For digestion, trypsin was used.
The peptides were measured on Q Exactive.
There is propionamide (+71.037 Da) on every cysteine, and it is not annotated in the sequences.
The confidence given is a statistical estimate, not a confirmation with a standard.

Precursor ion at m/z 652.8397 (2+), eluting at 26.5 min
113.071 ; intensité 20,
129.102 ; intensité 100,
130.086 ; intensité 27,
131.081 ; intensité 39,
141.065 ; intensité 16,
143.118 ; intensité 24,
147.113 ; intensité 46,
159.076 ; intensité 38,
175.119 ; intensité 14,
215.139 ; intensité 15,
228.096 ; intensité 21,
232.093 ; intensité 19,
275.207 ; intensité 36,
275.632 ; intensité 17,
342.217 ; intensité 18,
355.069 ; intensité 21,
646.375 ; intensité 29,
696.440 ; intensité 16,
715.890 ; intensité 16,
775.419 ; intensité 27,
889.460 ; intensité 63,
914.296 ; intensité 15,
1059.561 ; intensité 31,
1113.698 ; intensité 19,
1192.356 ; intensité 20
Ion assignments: {"y1+": 147.113, "y2+": 275.207, "y5+": 646.375, "y6+": 775.419, "y7+": 889.460, "y9+": 1059.561, "b2+": 159.076, "y1-H2O+": 129.102, "y1-NH3+": 130.086, "b2-H2O+": 141.065, "b3-H2O+": 228.096, "a2+": 131.081, "int. SSG": 232.093}
Match: ASSGLNEEEIKK [confident]
Modifications: none | Monoisotopic mass: 1303.6620 Da | Matched intensity: 70% | Backbone bonds with an ion: 7 of 11 | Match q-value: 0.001 | Precursor neutral mass: 1303.665 Da